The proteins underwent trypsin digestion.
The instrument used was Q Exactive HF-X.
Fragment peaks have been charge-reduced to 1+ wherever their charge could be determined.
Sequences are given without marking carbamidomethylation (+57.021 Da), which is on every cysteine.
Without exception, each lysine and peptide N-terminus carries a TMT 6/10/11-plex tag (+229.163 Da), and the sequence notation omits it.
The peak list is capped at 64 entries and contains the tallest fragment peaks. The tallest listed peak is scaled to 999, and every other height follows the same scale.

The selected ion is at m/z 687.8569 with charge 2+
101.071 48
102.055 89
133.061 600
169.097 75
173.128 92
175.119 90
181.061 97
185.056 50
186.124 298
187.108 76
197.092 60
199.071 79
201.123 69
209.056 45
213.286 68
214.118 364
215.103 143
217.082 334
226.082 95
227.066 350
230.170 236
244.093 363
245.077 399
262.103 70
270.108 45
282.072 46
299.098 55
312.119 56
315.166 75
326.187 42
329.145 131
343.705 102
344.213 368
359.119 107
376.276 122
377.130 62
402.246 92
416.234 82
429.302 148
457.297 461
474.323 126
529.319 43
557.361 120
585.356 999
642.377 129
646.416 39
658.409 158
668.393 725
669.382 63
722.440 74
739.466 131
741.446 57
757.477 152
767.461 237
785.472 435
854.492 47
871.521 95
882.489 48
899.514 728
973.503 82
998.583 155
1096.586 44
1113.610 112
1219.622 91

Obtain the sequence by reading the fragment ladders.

With a charge of 2+, the precursor at m/z 687.8569 amounts to 1373.699 Da as a neutral molecule.

Reading the y ions from the C-terminus, with water plus a proton (19.018) as the start:
y1 133.061: +114.043 = N
y2 262.103: +129.042 = E
y3 377.130: +115.027 = D
Subtract the last y ion from the whole peptide (MH+): 997.58 = a gap of unknown composition

b ladder, read from the N-terminal end, beginning with a proton (1.007):
b1 344.213: +343.206 = N with the terminal +229.16
b2 457.297: +113.084 = L/I
b3 585.356: +128.059 = Q
b5 785.472: +200.116 = possibly L/I + S, or T + V (order not shown)
b6 899.514: +114.042 = N
b7 998.583: +99.069 = V
b8 1113.610: +115.027 = D
Gap from the last b ion to MH+ - H2O: 243.09 = possibly D + Q, or E + N, or G + W (order not shown)

Reading, N- to C-terminus: NLQ<200.116>NVDEN (unresolved stretches are given as masses). Any L could be I.

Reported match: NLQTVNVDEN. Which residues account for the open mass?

- TV: calculated 200.116, observed 200.116
Total: 1373.699 Da calculated, 1373.699 Da from the precursor.

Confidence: very strong, 99%
Fragment ions:
* 133.061 = y(1)
* 262.103 = y(2)
* 377.130 = y(3)
* 344.213 = b(1)
* 457.297 = b(2)
* 585.356 = b(3)
* 785.472 = b(5)
* 899.514 = b(6)
* 998.583 = b(7)
* 1113.610 = b(8)
* 244.093 = y(2)-H2O
* 245.077 = y(2)-NH3
* 359.119 = y(3)-H2O
* 668.393 = b(4)-H2O
* 669.382 = b(4)-NH3
* 767.461 = b(5)-H2O
* 882.489 = b(6)-NH3
* 1096.586 = b(8)-NH3
* 429.302 = a(2)
* 557.361 = a(3)
* 757.477 = a(5)
* 871.521 = a(6)
* 173.128 = internal TV-CO
* 186.124 = internal VN-CO
* 187.108 = internal VD-CO
* 201.123 = internal TV
* 214.118 = internal VN
* 215.103 = internal VD
* 315.166 = internal TVN
* 329.145 = internal NVD
* 101.071 = imm. Q
* 102.055 = imm. E
* 230.170 = cleaved tag